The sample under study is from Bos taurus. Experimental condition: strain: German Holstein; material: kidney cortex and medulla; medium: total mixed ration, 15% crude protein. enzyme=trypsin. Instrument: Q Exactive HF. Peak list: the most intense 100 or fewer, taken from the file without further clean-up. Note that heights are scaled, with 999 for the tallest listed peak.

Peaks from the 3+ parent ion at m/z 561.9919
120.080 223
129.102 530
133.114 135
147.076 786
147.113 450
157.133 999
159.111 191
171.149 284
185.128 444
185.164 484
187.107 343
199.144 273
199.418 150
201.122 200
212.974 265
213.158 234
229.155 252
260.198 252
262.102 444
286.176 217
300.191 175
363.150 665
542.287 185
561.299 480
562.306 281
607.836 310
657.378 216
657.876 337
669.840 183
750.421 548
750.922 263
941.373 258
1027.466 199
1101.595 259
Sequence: ALSVVLEQDKVQNLK
ID confidence: 0.90
Modifications: none
Calculated mass: 1682.9567 Da
Bonds covered: 6 of 14
From protein: HBS1-like protein (HBS1L, Q2KHZ2)
Position in protein: 116-130
Taxon: Bos taurus
Residues whose order the peaks leave open: A1-L2, S3-V4, E7-N13
Fragment ions:
ion	m/z
y1-H2O	129.10
y1	147.11
a2	157.13
b2	185.13
y2	260.20
internal SVV	286.18
internal LSV	300.19
y9-H2O^2+	542.29
y10^2+	607.84
y11^2+	657.38
y11^2+ isotope	657.88
y13^2+	750.42
y13^2+ isotope	750.92
y9	1101.60